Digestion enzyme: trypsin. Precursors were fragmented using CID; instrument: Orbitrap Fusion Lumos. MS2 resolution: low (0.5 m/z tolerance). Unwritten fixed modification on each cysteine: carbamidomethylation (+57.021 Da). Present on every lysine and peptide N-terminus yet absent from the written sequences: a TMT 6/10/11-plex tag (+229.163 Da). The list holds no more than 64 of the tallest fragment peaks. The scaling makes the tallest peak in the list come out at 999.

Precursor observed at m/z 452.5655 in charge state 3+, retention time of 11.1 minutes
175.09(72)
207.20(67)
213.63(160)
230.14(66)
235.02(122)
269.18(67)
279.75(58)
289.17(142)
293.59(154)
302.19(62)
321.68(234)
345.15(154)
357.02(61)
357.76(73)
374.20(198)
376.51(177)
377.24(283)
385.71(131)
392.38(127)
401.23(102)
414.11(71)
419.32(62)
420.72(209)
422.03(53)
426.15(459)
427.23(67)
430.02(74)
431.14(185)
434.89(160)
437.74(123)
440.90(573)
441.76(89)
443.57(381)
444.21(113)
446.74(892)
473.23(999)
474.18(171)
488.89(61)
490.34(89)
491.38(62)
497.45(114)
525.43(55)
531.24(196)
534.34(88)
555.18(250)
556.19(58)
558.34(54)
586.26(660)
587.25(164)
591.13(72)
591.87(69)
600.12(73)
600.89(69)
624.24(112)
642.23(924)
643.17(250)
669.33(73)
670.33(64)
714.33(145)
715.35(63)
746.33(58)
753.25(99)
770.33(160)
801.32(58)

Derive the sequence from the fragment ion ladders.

The precursor appears at m/z 452.5655 with charge 3+; its neutral mass is 1354.675 Da.

y ions in order from the C-terminus, measured from water plus a proton (19.018):
y1 175.09: +156.07 = R
y2 289.17: +114.08 = N
y3 426.15: +136.98 = H
y4 555.18: +129.03 = E
y5 642.23: +87.05 = S
y6 770.33: +128.10 = Q
Whole peptide (MH+) minus the last y ion: 585.35 = a gap that this step does not resolve

Reading the b ions from the N-terminus, with a proton (1.007) as the start:
b1 345.15: +344.14 = D with the terminal +229.16
b2 473.23: +128.08 = Q
b3 586.26: +113.03 = L/I
b4 714.33: +128.07 = Q
b5 801.32: +86.99 = S

Matched to DQLQSEHNR, 1354.679 Da calc. The ladders do not distinguish L from I.

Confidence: 99%
Marked peaks: 175.09 [y1]; 213.63 [y3^2+]; 289.17 [y2]; 321.68 [y5^2+]; 345.15 [b1]; 357.76 [b4^2+]; 385.71 [y6^2+]; 392.38 [b5-H2O^2+]; 401.23 [b5^2+]; 426.15 [y3]; 427.23 [y3 iso1]; 446.74 [parent-H2O^3+]; 473.23 [b2]; 474.18 [b2 iso1]; 534.34 [b7^2+]; 555.18 [y4]; 556.19 [y4 iso1]; 558.34 [a3]; 586.26 [b3]; 587.25 [b3 iso1]; 624.24 [y5-H2O]; 642.23 [y5]; 643.17 [y5 iso1]; 714.33 [b4]; 715.35 [b4 iso1]; 753.25 [y6-NH3]; 770.33 [y6]; 801.32 [b5]